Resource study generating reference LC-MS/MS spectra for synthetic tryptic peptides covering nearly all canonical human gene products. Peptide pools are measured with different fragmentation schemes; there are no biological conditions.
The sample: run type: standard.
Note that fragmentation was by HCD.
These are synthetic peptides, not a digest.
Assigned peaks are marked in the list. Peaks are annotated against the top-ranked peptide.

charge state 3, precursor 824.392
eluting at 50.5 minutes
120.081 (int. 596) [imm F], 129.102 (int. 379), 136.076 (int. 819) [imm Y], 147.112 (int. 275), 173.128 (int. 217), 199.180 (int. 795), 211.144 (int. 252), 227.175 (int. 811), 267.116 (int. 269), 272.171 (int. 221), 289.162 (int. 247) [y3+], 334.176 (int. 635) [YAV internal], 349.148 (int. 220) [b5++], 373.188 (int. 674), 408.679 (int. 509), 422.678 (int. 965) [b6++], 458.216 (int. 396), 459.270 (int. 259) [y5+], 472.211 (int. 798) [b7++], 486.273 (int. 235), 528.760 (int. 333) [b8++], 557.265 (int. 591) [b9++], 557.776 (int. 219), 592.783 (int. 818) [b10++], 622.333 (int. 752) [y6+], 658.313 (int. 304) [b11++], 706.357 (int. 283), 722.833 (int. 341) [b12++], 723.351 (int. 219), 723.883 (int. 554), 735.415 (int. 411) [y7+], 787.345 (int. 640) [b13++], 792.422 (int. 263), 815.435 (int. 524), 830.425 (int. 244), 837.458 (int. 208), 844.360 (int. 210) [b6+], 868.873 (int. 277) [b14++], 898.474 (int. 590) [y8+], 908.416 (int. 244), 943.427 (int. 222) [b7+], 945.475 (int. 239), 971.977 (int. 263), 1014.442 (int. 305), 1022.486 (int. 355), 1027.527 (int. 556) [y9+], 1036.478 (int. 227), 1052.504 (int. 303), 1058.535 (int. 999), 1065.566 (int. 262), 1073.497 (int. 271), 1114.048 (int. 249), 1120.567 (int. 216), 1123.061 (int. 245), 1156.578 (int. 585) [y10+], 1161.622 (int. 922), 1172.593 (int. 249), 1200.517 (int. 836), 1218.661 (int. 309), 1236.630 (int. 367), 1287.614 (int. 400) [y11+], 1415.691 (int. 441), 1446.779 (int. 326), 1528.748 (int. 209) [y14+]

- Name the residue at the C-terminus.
  R (arginine).

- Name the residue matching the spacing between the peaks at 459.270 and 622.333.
  For a gap of 163.063, the match is tyrosine (Y), with residue mass 163.063.

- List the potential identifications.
  1) NC[Carbamidomethyl]REHFVLGAMEEYLYAVGGR | 99%

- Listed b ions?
  b5, b6, b7, b8, b9, b10, b11, b12, b13 and b14.

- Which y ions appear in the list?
  y3, y5, y6, y7, y8, y9, y10, y11 and y14.

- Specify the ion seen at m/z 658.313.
  What appears at m/z 658.313 is b11++, namely the first 11 residues (NCREHFVLGAM), charge 2+.